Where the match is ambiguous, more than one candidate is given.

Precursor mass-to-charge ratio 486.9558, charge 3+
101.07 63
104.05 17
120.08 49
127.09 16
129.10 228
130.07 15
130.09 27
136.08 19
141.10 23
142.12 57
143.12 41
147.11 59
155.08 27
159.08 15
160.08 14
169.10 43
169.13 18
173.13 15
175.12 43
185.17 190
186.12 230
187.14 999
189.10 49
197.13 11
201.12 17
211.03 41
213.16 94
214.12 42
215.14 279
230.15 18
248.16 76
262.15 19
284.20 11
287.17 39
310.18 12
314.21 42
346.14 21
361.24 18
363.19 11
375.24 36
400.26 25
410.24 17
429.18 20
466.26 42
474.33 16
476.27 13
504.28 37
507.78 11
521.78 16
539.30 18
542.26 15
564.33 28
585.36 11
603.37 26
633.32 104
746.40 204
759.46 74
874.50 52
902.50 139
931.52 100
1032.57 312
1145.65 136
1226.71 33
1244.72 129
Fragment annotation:
int TG 159.08
int LS-CO 173.13
y(1) 175.12
int IV-CO 185.17
int GK 186.12
a(2) 187.14
b(2)-H2O 197.13
int LS 201.12
int IV 213.16
b(2) 215.14
y(2) 262.15
int TGK 287.17
b(3) 314.21
y(3) 375.24
int LTGK 400.26
y(8)++ 466.26
y(4) 504.28
y(9)-H2O++ 507.78
y(10)-H2O++ 564.33
b(6) 585.36
y(5) 633.32
y(6) 746.40
y(7) 874.50
y(8) 931.52
y(9) 1032.57
y(10) 1145.65
y(11)-H2O 1226.71
y(11) 1244.72
Call: TIVLTGKLEELSR
Confidence in the match: 0.99
Mods: none
Cleavages seen: 11 of 12
From protein: DNA ligase (ligA, O31498)
Position in protein: 599-611
Observed mass: 1457.846 Da
Order not fixed by the main ion series: T1-I2

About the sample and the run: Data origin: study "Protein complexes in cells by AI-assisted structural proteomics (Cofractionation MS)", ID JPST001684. Source species: Bacillus subtilis subsp. subtilis str. 168. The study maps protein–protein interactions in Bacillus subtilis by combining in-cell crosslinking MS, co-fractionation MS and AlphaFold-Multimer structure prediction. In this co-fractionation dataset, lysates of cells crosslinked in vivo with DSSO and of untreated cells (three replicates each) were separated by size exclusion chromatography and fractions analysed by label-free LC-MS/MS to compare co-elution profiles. Experimental condition: strain: 168. The digestion used trypsin. Spectra were acquired on Q Exactive.